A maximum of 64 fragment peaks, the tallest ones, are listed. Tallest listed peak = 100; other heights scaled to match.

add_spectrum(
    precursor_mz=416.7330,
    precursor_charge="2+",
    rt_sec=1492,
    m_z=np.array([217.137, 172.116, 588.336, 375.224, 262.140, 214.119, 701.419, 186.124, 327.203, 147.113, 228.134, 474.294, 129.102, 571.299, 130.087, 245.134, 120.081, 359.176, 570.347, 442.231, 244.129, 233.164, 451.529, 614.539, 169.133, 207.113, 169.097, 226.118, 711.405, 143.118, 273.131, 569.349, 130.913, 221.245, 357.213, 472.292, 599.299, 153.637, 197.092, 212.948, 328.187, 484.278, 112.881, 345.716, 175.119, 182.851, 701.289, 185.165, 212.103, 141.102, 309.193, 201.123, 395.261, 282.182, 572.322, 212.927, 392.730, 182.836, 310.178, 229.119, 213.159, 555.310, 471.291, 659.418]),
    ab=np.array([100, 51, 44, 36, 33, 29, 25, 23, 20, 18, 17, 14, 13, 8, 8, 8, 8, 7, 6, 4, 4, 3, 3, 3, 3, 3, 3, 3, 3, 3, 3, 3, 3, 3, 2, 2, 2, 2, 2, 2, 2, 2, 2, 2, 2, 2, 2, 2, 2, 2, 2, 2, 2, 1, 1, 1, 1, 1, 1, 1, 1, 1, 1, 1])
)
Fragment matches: y1 +K at 147.113; y2 +D at 262.140; y3 +L at 375.224; y4 +V at 474.294; y5 +N at 588.336; y6 +I at 701.419; b2 +MI at 245.134; b3 +N at 359.176; y1-H2O at 129.102; y1-NH3 at 130.087; y2-H2O at 244.129; y3-H2O at 357.213; a2 at 217.137; int VL-CO at 185.165; int NV-CO at 186.124; int LD-CO at 201.123; int VL at 213.159; int NV at 214.119; int IN at 228.134; int LD at 229.119; int INV at 327.203; int VLD at 328.187; int NVLD at 442.231
Sequences that fit: {"MINVLDK": "confident, 99%"}
PTMs: none
Molecular formula: C36H65N9O11S
Calculated monoisotopic mass: 831.4524 Da
Matched intensity: 73%
Cleavages seen: 6 of 6
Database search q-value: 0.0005
Protein: Histone demethylase JHD2 (JHD2, P47156)
Position in protein: 563-569
Species: Saccharomyces cerevisiae
Precursor neutral mass: 831.451 Da
Specificity: one end was not made by the enzyme
Stretches of unproven order: none

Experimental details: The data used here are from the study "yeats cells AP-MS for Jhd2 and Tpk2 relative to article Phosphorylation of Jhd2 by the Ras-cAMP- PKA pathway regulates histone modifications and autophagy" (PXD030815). The material is from Saccharomyces cerevisiae. Conditions of this sample: material: affinity-purified protein complexes from cell lysate; medium: YPD rich medium; time: grown to OD600 1.0; extract: anti-FLAG or IgG bead affinity purification, on-bead trypsin digest. The digest was prepared with trypsin. These are HCD spectra acquired on Q Exactive HF.